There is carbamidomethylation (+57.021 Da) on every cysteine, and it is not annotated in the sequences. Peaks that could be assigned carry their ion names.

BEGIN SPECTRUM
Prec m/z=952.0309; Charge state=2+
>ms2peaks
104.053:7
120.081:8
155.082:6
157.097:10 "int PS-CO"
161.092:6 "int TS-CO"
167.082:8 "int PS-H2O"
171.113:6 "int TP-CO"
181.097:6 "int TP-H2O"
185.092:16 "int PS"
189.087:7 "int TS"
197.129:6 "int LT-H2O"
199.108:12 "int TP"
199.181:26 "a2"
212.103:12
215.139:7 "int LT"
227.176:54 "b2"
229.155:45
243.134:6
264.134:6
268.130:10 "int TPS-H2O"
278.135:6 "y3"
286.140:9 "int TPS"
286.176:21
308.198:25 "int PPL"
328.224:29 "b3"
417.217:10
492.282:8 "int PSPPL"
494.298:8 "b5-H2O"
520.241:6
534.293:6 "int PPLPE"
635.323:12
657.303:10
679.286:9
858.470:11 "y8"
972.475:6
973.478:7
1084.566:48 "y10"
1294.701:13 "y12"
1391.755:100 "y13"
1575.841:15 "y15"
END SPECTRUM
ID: LLTPSPPLPEPERVVTSA
Estimated confidence: high
Precursor error: +0.5 ppm; Intensity explained: 73%; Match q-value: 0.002; Protein: Proline-rich protein 11 (Prr11, Q8BHE0); Residues: 31-48; Protein's organism: Mus musculus; Measured neutral mass: 1902.047 Da

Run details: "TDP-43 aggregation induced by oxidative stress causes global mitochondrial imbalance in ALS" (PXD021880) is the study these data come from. Derived from Mus musculus. Cleavage enzyme: trypsin. Source instrument: Q Exactive HF. Where isotope peaks gave a fragment's charge, it was converted to its singly charged m/z.